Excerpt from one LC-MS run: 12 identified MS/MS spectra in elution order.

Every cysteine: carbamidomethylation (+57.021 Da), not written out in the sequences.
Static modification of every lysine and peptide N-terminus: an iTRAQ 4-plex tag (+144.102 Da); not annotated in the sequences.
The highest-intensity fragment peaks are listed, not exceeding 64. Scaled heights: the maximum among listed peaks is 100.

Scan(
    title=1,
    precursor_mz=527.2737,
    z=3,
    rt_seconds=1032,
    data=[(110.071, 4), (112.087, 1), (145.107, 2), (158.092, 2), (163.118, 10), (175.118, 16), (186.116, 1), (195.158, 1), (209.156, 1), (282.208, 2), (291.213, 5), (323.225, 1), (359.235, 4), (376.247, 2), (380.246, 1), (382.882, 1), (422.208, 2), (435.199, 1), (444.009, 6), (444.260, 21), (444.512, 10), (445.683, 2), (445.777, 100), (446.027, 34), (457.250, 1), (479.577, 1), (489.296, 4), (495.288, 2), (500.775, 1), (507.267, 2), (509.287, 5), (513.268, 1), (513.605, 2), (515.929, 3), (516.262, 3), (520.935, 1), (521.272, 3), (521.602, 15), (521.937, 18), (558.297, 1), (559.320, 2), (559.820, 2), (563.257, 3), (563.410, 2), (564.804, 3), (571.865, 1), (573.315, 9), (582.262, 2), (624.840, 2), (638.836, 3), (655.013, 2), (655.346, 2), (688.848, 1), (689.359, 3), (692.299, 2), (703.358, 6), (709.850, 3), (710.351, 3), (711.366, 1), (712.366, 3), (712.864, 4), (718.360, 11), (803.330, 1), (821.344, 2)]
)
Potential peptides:
1. KWREEQMER 85%
Formula: C62[13C]6H110N20[15N]2O19S
Calculated monoisotopic mass: 1578.8180 Da
Matched intensity: 27%
Bond coverage: 7 of 8
Source protein: Clathrin light chain A (CLTA, P09496)
Protein positions: 112-120
Organism: Homo sapiens
Observed mass: 1578.799 Da
Marked peaks:
precursor-NH3+++ M+1: 521.94
y1+: 175.12
precursor-NH3+++: 521.60
b6++: 573.32
b8++: 703.36
b5++: 509.29
b7++: 638.84
y4+: 563.26
b6-NH3++: 564.80
precursor-H2O+++: 521.27
intact tag: 145.11
y5+: 692.30
y6+: 821.34
y8++: 582.26
y1-NH3+: 158.09
y6-H2O+: 803.33
R-NH3 immonium: 112.09
b3++: 380.25
b1++: 209.16
y3+: 435.20
b5-NH3++: 500.78

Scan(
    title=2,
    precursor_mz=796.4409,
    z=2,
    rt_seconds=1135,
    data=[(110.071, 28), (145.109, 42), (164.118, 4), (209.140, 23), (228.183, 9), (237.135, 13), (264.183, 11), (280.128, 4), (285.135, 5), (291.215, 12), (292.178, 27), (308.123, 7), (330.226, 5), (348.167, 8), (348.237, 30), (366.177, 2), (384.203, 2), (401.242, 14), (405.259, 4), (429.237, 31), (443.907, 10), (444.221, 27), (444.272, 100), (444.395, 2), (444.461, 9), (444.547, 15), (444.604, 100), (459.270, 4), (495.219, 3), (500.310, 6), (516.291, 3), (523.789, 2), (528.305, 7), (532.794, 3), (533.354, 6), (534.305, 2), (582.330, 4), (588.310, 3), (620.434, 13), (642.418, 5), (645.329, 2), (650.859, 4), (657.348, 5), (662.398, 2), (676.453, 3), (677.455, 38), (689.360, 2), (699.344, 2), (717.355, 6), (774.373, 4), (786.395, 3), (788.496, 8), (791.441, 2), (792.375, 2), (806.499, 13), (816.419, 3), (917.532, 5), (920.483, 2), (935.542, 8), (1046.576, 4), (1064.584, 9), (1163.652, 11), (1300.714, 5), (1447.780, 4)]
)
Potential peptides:
1. FHVEEEGKGK 99%
Formula: C63[13C]9H114N17[15N]3O20
Calculated monoisotopic mass: 1590.8731 Da
Matched intensity: 53%
Bond coverage: 9 of 9
Source protein: Phosphoglycerate kinase 1 (PGK1, P00558)
Protein positions: 124-133
Organism: Homo sapiens
Observed mass: 1590.867 Da
Marked peaks:
intact tag: 145.11
y4+: 677.46
b2+: 429.24
y2+: 348.24
H immonium: 110.07
b1+: 292.18
int(HV-CO): 209.14
a2+: 401.24
y5+: 806.50
int(HV): 237.14
y3+: 620.43
y1+: 291.22
y8+: 1163.65
a1+: 264.18
y7+: 1064.58
int(HVE-H2O): 348.17
y6+: 935.54
b3+: 528.31
a3+: 500.31
y6-H2O+: 917.53
b4+: 657.35
y9+: 1300.71
y2-H2O+: 330.23
y9++: 650.86
y7-H2O+: 1046.58
y6-H2O++: 459.27
y8++: 582.33
int(EGKG): 516.29
y7++: 532.79
int(EEGK): 588.31
int(HVEE): 495.22
b5+: 786.40
int(HVE): 366.18
y7-H2O++: 523.79

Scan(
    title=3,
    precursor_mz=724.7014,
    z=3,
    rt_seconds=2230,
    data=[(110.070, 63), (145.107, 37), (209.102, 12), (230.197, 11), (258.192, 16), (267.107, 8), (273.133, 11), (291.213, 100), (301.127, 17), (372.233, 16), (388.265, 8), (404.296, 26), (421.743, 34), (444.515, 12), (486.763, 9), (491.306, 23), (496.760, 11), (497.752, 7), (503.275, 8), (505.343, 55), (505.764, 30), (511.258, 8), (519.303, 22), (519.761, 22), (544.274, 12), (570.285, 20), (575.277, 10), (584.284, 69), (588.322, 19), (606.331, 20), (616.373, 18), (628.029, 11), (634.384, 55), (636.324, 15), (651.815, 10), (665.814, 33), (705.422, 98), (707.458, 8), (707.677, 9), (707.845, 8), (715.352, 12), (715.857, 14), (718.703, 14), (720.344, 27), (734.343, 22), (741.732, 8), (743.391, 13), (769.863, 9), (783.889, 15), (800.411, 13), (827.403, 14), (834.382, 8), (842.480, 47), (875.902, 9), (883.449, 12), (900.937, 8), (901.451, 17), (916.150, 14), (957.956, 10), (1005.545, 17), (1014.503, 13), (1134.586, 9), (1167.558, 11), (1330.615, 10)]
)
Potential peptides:
1. LNFSHGTHEYHAETIK 99%
Formula: C92[13C]6H146N26[15N]2O28
Calculated monoisotopic mass: 2171.1003 Da
Matched intensity: 83%
Bond coverage: 15 of 15
Source protein: Pyruvate kinase PKM (PKM, P14618)
Protein positions: 74-89
Organism: Homo sapiens
Observed mass: 2171.082 Da
Marked peaks:
y1+: 291.21
y5+: 705.42
b9++: 584.28
H immonium: 110.07
y4+: 634.38
y3+: 505.34
y6+: 842.48
intact tag: 145.11
y6++: 421.74
b10++: 665.81
y2+: 404.30
a3+: 491.31
b8++: 519.76
b3+: 519.30
b11++: 734.34
b4+: 606.33
b4-H2O+: 588.32
y4-H2O+: 616.37
b7+: 901.45
int(YH): 301.13
y7+: 1005.55
b2+: 372.23
b1+: 258.19
y9++: 636.32
y12++: 783.89
y13++: 827.40
y11++ M+1: 715.86
precursor-H2O+++: 718.70
b5+: 743.39
b6+: 800.41
int(HA): 209.10
b7-H2O+: 883.45
y11++: 715.35
int(YH-CO): 273.13
a1+: 230.20
b9+: 1167.56
y15++: 957.96
b9-H2O++: 575.28
b10+: 1330.62
y8+: 1134.59
b12++: 769.86
b14-H2O++: 875.90
y7++: 503.28
int(HE): 267.11
b13++: 834.38
y14++: 900.94

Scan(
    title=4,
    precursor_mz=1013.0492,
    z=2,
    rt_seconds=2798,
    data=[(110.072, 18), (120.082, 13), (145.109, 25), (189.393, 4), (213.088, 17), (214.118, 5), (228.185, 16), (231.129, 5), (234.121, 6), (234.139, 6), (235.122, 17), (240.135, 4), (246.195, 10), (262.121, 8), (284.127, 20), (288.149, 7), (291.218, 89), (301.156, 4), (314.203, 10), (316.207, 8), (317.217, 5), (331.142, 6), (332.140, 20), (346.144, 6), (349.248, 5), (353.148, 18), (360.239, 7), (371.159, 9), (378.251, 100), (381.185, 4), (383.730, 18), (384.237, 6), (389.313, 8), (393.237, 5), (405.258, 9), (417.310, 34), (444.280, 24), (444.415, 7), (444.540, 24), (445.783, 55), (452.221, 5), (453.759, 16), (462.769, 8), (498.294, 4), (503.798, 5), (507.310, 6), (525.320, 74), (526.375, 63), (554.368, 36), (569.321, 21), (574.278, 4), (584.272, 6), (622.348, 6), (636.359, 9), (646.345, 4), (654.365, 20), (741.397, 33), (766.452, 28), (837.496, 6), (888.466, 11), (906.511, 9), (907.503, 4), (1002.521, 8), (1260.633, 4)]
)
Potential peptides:
1. KHPDASVNFSEFSK 99%
Formula: C83[13C]9H141N22[15N]3O26
Calculated monoisotopic mass: 2024.0693 Da
Matched intensity: 64%
Bond coverage: 10 of 13
Source protein: High mobility group protein B1 (HMGB1, P09429)
Protein positions: 30-43
Organism: Homo sapiens
Observed mass: 2024.084 Da
Marked peaks:
y2+: 378.25
y1+: 291.22
y3+: 525.32
a2+: 526.38
b2+: 554.37
b1+: 417.31
y5+: 741.40
b4+: 766.45
b8++: 569.32
y4+: 654.37
int(PDA): 284.13
H immonium: 110.07
int(HP): 235.12
int(PD): 213.09
F immonium: 120.08
y6+: 888.47
y4-H2O+: 636.36
b6-H2O+: 906.51
int(PDAS): 371.16
int(NF): 262.12
a1+: 389.31
y2-H2O+: 360.24
int(PDASVN): 584.27
b5+: 837.50
y3-H2O+: 507.31
int(VN): 214.12
b6-NH3+: 907.50
int(SVN): 301.16

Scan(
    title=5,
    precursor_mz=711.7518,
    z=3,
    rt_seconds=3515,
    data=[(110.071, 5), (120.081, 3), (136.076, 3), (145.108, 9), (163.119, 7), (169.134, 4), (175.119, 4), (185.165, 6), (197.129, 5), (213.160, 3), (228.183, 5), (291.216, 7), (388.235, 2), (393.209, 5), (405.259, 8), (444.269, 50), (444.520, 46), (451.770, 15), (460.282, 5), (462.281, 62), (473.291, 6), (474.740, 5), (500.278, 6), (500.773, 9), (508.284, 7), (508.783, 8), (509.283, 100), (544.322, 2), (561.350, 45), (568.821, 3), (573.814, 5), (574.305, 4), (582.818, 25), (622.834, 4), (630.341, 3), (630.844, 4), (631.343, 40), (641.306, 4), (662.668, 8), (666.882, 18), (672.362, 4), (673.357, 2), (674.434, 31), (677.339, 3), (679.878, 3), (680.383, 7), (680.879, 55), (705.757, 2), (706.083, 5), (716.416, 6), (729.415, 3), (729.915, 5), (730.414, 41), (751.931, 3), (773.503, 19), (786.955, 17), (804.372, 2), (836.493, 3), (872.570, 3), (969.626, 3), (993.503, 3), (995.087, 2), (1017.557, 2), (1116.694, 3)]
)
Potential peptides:
1. VKDRDDFPVVLVGNK 99%
Formula: C88[13C]9H161N24[15N]3O26
Calculated monoisotopic mass: 2132.2319 Da
Matched intensity: 77%
Bond coverage: 11 of 14
Source protein: Ras-related protein R-Ras (RRAS, P10301)
Protein positions: 129-143
Organism: Homo sapiens
Observed mass: 2132.234 Da
Marked peaks:
b6++: 509.28
y3+: 462.28
b9++: 680.88
y3-H2O+: 444.27
y4+: 561.35
b10++: 730.41
b8++: 631.34
y5+: 674.43
b7++: 582.82
y6+: 773.50
b11++: 786.96
b5++: 451.77
intact tag: 145.11
b6-NH3++: 500.77
y2+: 405.26
y1+: 291.22
b6-H2O++: 500.28
int(VL-CO): 185.17
b7-H2O++: 573.81
int(PV): 197.13
precursor-NH3+++: 706.08
b7-NH3++: 574.31
int(PV-CO): 169.13
b8-NH3++: 622.83
b9-NH3++: 672.36
int(VL): 213.16
F immonium: 120.08
y12++: 751.93
b12++: 836.49
y8+: 969.63
y9+: 1116.69
y7+: 872.57
y4-NH3+: 544.32
b6+: 1017.56
precursor-H2O+++: 705.76
y2-NH3+: 388.24

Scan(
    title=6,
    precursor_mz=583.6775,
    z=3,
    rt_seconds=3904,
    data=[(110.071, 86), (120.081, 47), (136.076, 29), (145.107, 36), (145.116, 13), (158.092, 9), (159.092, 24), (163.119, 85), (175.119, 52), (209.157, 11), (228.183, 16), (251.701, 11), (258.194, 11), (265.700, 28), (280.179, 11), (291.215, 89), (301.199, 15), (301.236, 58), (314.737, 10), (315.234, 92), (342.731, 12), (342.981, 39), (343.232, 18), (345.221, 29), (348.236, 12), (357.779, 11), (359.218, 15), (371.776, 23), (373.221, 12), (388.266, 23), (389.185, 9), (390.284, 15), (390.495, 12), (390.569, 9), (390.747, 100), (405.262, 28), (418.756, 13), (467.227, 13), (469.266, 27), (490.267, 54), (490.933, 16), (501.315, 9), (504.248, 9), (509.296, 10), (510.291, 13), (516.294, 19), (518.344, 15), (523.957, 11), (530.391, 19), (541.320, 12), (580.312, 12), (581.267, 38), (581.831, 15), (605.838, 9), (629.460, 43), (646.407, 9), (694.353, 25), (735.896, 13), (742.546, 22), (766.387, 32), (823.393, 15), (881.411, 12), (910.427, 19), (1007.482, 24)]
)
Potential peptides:
1. KLVIPSELGYGER 99%
Formula: C74[13C]6H133N19[15N]2O22
Calculated monoisotopic mass: 1748.0076 Da
Matched intensity: 28%
Bond coverage: 9 of 12
Source protein: Peptidyl-prolyl cis-trans isomerase FKBP2 (FKBP2, P26885)
Protein positions: 103-115
Organism: Homo sapiens
Observed mass: 1748.011 Da
Marked peaks:
b3++: 315.23
y1+: 175.12
b3+: 629.46
y5+: 581.27
Y immonium: 136.08
b2++: 265.70
y6+: 694.35
y9+: 1007.48
b4++: 371.78
b4+: 742.55
y8+: 910.43
b2+: 530.39
y7+: 823.39
b1++: 209.16
y9++: 504.25
y1-NH3+: 158.09

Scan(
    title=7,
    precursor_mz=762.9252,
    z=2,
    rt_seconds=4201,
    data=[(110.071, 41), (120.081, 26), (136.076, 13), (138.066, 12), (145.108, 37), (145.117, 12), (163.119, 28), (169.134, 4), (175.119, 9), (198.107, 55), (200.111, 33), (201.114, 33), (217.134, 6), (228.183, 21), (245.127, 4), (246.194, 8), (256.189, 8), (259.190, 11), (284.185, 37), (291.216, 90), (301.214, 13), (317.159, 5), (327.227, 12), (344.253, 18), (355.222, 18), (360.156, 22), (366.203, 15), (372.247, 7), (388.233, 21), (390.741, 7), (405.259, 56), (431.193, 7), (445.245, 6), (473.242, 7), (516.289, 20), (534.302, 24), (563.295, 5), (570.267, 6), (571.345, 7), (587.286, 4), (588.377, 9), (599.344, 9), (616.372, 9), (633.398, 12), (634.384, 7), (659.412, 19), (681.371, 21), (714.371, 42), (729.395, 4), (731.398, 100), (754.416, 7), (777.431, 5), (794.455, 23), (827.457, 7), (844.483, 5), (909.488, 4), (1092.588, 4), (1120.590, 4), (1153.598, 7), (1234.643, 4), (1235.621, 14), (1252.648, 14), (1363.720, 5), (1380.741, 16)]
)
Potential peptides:
1. RAPFDLFENK 99%
Formula: C65[13C]6H109N17[15N]2O18
Calculated monoisotopic mass: 1523.8340 Da
Matched intensity: 54%
Bond coverage: 8 of 9
Observed mass: 1523.836 Da
Marked peaks:
b5+: 731.40
y1+: 291.22
y2+: 405.26
b5-NH3+: 714.37
F immonium: 120.08
y3+: 534.30
y5+: 794.46
int(PFD): 360.16
y4+: 681.37
y2-NH3+: 388.23
y3-H2O+: 516.29
b2-NH3+: 355.22
a2+: 344.25
b5++: 366.20
b1+: 301.21
b4+: 616.37
a4+: 588.38
b4-NH3+: 599.34
int(APFD): 431.19
b2+: 372.25
int(PFDL): 473.24
y8+: 1153.60
b6-NH3+: 827.46
precursor-NH3++: 754.42
int(PF-CO): 217.13
y5-NH3+: 777.43
b6+: 844.48
b9+: 1234.64
y6+: 909.49
b8+: 1120.59
int(PF): 245.13

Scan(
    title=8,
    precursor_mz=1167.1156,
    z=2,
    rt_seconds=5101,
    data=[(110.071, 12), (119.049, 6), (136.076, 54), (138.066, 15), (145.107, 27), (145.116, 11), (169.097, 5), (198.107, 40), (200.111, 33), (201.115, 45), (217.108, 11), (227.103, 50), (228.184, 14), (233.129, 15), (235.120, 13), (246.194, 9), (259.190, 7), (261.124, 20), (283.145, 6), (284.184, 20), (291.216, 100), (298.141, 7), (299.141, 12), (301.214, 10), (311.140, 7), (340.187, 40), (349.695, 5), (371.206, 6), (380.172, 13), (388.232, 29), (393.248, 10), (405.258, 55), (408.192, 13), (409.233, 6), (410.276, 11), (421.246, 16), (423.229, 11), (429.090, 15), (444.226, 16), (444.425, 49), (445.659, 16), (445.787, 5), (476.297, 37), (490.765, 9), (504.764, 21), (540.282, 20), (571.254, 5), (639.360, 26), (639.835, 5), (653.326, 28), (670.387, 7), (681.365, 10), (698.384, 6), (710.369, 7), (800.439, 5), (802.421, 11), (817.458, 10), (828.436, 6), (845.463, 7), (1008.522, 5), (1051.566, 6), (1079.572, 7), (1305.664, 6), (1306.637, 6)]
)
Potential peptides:
1. RHPYFYAPELLYYANK 99%
Formula: C108[13C]6H161N25[15N]2O26
Calculated monoisotopic mass: 2332.2248 Da
Matched intensity: 46%
Bond coverage: 11 of 15
Source protein: Albumin (ALB, P02769)
Protein positions: 168-183
Organism: Bos taurus
Observed mass: 2332.217 Da
Marked peaks:
y1+: 291.22
y2+: 405.26
Y immonium: 136.08
int(PEL): 340.19
y3+: 476.30
y2-NH3+: 388.23
b9++: 653.33
y4+: 639.36
b2-NH3+: 421.25
int(PYF): 408.19
H immonium: 110.07
y5+: 802.42
a2+: 410.28
b1+: 301.21
a5+: 817.46
b4-NH3+: 681.37
b7+: 1079.57
b5+: 845.46
int(APE): 298.14
b9+: 1305.66
b5-NH3+: 828.44
b4+: 698.38
a7+: 1051.57
int(PYFY): 571.25
b6+: 1008.52

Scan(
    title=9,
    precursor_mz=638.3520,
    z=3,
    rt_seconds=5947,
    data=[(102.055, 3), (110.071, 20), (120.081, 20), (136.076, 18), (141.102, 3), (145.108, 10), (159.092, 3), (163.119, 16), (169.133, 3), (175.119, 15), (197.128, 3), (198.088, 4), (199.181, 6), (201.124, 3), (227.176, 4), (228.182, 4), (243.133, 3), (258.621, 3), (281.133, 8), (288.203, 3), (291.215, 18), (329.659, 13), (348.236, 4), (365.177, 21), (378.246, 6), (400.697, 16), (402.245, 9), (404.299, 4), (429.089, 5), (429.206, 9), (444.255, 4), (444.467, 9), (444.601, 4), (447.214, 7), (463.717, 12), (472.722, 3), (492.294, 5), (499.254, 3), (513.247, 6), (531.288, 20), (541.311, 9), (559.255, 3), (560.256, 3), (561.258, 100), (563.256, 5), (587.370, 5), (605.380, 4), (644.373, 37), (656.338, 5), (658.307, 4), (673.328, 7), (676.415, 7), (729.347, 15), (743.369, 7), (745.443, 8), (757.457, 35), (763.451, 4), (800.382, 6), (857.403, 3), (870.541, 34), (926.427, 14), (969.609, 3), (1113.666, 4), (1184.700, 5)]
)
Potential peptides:
1. ACANPAAGSVILLENLR 99%
Formula: C79[13C]3H141N24[15N]O25S
Calculated monoisotopic mass: 1912.0322 Da
Matched intensity: 53%
Bond coverage: 14 of 16
Source protein: Phosphoglycerate kinase 1 (PGK1, P00558)
Protein positions: 107-123
Organism: Homo sapiens
Observed mass: 1912.034 Da
Marked peaks:
b4+: 561.26
y5+: 644.37
y6+: 757.46
y7+: 870.54
y4+: 531.29
y1+: 175.12
b6+: 729.35
b9-H2O+: 926.43
intact tag: 145.11
y3+: 402.25
b3-H2O+: 429.21
b3+: 447.21
b7+: 800.38
int(IL-CO): 199.18
y11+: 1184.70
int(IL): 227.18
b5+: 658.31
y10+: 1113.67
y8+: 969.61
E immonium: 102.06
int(LE): 243.13
y2+: 288.20
b8+: 857.40

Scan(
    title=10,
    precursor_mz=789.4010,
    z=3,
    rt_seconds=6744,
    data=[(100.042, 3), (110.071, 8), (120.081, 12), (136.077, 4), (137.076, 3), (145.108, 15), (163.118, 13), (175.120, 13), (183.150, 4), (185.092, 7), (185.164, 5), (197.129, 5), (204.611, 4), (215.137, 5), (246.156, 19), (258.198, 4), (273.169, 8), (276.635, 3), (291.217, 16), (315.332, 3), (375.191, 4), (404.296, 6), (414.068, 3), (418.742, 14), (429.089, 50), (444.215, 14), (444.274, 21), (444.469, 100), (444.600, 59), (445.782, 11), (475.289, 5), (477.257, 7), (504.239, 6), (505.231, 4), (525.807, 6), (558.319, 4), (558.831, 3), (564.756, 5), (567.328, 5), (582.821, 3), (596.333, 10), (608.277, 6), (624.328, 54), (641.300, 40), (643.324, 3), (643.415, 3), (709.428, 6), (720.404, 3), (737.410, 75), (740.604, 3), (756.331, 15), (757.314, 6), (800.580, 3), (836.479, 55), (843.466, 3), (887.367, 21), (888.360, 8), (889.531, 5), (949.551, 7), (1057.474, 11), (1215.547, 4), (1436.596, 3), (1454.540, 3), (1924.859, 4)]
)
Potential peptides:
1. QFGFIVLTTSAGIMDHEEAR 99%
Formula: C102[13C]3H164N27[15N]O32S
Calculated monoisotopic mass: 2365.1858 Da
Matched intensity: 48%
Bond coverage: 15 of 19
Source protein: Small ribosomal subunit protein uS8 (RPS15A, P62244)
Protein positions: 98-117
Organism: Homo sapiens
Observed mass: 2365.181 Da
Marked peaks:
b5+: 737.41
b6+: 836.48
b4+: 624.33
y5+: 641.30
y7+: 887.37
y2+: 246.16
intact tag: 145.11
y6+: 756.33
y1+: 175.12
F immonium: 120.08
y9+: 1057.47
a4+: 596.33
b1+: 273.17
H immonium: 110.07
b7+: 949.55
b3+: 477.26
y4+: 504.24
y11++: 608.28
int(LT): 215.14
y10++: 564.76
int(LT-H2O): 197.13
y11+: 1215.55

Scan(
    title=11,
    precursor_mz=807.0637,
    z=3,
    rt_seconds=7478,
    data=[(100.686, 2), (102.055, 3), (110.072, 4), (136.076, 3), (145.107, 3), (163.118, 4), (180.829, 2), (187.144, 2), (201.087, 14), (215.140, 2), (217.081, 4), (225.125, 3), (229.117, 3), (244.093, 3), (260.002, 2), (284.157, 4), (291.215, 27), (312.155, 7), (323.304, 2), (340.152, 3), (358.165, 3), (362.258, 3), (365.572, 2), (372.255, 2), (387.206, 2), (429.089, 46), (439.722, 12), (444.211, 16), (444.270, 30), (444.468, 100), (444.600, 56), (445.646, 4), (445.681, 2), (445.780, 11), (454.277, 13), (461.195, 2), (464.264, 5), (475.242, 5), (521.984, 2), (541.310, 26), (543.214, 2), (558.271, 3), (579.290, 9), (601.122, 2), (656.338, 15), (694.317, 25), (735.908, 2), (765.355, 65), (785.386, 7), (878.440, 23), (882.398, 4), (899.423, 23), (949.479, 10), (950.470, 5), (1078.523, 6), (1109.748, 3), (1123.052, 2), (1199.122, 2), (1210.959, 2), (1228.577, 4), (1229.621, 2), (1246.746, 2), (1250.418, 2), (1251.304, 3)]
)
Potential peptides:
1. TAFDDAIAELDTLNEDSYK 99%
Formula: C100[13C]6H163N23[15N]2O39
Calculated monoisotopic mass: 2418.1682 Da
Matched intensity: 43%
Bond coverage: 14 of 18
Source protein: 14-3-3 protein gamma (YWHAG, P61981)
Protein positions: 199-217
Organism: Homo sapiens
Observed mass: 2418.169 Da
Marked peaks:
b6+: 765.36
y1+: 291.22
y3+: 541.31
b5+: 694.32
b7+: 878.44
y6+: 899.42
int(DTLN): 444.21
y4+: 656.34
y2+: 454.28
b8+: 949.48
b4+: 579.29
y5+: 785.39
b9+: 1078.52
b3+: 464.26
y9+: 1228.58
y6-NH3+: 882.40
E immonium: 102.06
Y immonium: 136.08

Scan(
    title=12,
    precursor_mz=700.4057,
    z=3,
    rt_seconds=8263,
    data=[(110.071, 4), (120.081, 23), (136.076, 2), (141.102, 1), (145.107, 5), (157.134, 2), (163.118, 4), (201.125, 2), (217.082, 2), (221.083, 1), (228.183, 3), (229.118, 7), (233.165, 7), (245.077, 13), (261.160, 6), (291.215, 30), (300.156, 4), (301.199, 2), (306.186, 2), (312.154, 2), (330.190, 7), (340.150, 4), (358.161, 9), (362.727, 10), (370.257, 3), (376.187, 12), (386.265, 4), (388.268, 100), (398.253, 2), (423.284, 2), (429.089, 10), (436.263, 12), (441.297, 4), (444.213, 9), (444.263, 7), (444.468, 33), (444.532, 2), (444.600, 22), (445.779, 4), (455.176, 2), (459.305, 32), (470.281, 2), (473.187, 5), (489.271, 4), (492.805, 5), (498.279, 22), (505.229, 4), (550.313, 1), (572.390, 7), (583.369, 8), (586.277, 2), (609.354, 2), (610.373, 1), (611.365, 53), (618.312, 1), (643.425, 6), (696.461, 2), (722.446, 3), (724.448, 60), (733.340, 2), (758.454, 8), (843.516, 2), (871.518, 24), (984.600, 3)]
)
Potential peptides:
1. NAPAIIFIDELDAIAPK 99%
Formula: C92[13C]6H159N21[15N]2O27
Calculated monoisotopic mass: 2098.1918 Da
Matched intensity: 74%
Bond coverage: 12 of 16
Source protein: Transitional endoplasmic reticulum ATPase (VCP, P55072)
Protein positions: 296-312
Organism: Homo sapiens
Observed mass: 2098.195 Da
Marked peaks:
y2+: 388.27
b6+: 724.45
b5+: 611.37
y3+: 459.31
y1+: 291.22
b7+: 871.52
F immonium: 120.08
b4+: 498.28
int(DE): 245.08
int(FID): 376.19
int(IDE): 358.16
a5+: 583.37
y6+: 758.45
int(ID): 229.12
b2+: 330.19
int(IF-CO): 233.17
y4+: 572.39
int(IF): 261.16
y5+: 643.43
int(DELD): 473.19
int(LDA): 300.16
int(IFID): 489.27
y3-H2O+: 441.30
int(FIDE): 505.23
int(IDE-H2O): 340.15
b8+: 984.60
y2-H2O+: 370.26
int(DE-CO): 217.08
a4+: 470.28
int(ID-CO): 201.13

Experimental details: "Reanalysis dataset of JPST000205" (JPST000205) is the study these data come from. The sample is from Homo sapiens. Quantitative proteomics comparing a metastatic clone of the colorectal cancer cell line HCT116 with its non-metastatic parent clone. Samples were iTRAQ 4-plex labelled (metastatic: 116/117. Sample details: strain: HCT116; material: cells; health: colorectal cancer; itraq mix: metastatic clone (116, 117) vs non-metastatic parent clone (114, 115). The sample was digested using trypsin. MS instrument: LTQ Orbitrap Velos.